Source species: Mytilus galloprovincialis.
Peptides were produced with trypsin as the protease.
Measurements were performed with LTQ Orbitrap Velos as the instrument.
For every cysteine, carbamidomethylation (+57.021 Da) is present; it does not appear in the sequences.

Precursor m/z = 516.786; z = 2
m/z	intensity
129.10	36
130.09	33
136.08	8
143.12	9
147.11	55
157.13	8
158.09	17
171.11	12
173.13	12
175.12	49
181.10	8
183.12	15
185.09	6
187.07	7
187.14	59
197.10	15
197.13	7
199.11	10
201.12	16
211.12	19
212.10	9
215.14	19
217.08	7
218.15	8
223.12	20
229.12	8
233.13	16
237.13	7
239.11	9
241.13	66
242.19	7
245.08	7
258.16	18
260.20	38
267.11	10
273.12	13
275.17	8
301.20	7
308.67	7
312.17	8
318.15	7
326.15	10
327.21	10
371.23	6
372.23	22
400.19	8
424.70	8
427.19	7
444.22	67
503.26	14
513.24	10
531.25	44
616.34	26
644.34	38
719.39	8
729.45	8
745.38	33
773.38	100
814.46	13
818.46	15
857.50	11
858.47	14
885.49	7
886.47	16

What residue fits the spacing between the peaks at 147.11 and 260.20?
Observed 113.09, residue mass 113.08, matched to leucine or isoleucine (L/I).

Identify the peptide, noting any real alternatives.
* TRADSIELK - near certain

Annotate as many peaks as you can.
129.10 → y(1)-H2O
130.09 → y(1)-NH3
147.11 → y(1)
173.13 → internal SI-CO
187.07 → internal AD
201.12 → internal SI
241.13 → b(2)-NH3
242.19 → y(2)-H2O
258.16 → b(2)
260.20 → y(2)
301.20 → a(3)
312.17 → b(3)-NH3
371.23 → y(3)-H2O
427.19 → b(4)-NH3
444.22 → b(4)
503.26 → a(5)
513.24 → b(5)-H2O
531.25 → b(5)
616.34 → a(6)
644.34 → b(6)
745.38 → a(7)
773.38 → b(7)
858.47 → a(8)
886.47 → b(8)

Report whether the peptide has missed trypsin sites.
Missed cleavage count: 1; located after R2.

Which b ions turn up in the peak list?
b2, b4, b5, b6, b7 and b8.

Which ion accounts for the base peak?
m/z 773.38, ion b(7), the first 7 residues (TRADSIE), charge 1+.